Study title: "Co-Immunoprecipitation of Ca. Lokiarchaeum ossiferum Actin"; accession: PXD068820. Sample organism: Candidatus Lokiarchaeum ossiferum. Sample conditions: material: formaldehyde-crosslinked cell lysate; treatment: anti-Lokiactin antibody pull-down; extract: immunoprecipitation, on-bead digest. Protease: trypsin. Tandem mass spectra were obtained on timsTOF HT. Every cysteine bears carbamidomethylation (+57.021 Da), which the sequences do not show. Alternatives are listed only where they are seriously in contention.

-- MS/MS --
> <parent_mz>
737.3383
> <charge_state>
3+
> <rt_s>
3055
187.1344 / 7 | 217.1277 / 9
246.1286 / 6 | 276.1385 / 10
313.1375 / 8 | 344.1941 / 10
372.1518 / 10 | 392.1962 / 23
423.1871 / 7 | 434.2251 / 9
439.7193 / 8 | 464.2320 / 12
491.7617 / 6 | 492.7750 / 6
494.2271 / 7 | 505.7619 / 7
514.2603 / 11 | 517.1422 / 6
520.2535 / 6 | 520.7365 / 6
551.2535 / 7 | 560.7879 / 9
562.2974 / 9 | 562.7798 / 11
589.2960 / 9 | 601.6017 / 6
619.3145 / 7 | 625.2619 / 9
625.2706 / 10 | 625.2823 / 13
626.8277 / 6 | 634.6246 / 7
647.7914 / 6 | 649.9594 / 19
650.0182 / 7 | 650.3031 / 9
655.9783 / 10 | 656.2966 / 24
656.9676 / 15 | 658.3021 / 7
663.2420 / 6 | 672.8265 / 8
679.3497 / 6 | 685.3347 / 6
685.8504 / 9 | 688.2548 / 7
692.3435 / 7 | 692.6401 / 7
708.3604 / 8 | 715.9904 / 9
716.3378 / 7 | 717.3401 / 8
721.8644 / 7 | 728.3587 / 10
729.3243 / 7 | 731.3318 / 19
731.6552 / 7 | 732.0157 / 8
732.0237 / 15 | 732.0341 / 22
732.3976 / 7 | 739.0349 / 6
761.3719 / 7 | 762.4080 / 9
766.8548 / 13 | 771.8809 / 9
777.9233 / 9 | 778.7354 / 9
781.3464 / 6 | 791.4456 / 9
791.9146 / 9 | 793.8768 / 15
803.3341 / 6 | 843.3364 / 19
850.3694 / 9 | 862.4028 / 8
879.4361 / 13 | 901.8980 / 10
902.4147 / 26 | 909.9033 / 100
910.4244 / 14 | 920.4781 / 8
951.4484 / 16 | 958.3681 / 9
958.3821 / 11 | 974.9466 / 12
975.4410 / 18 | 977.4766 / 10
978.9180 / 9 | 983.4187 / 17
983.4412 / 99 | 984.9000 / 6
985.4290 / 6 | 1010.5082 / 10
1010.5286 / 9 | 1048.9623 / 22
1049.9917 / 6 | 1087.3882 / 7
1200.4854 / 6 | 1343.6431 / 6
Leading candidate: LMFPVEHGVIEDW(diox)MAM(ox)EK [85%]
Mods: dioxidation on W13 and oxidation on M16 | Molecular formula: C98H148N22O30S3 | Calculated mass: 2208.9894 Da | Bond coverage: 10 of 17 | From protein: Actin, cytoplasmic 2 (NEF87_003313, A0ABY6HUK8) | Neutral mass: 2208.993 Da | Order not shown by the fragments: P4-V9, M16-K18
Peak labels:
y5++ 313.1375
FPV internal 344.1941
b3 392.1962
y3 423.1871
y4 494.2271
b9++ 505.7619
PVEHG internal 520.2535
b10++ 562.2974
PVEHGV internal 619.3145
y5 625.2706
b11++ 626.8277
parent-H2O+++ 731.3318
parent-NH3+++ 731.6552
y13-NH3++ 803.3341
y6 843.3364
y15++ 909.9033
y7 958.3681
y16++ 983.4412
b9 1010.5082
y17++ 1048.9623
y8 1087.3882
y9 1200.4854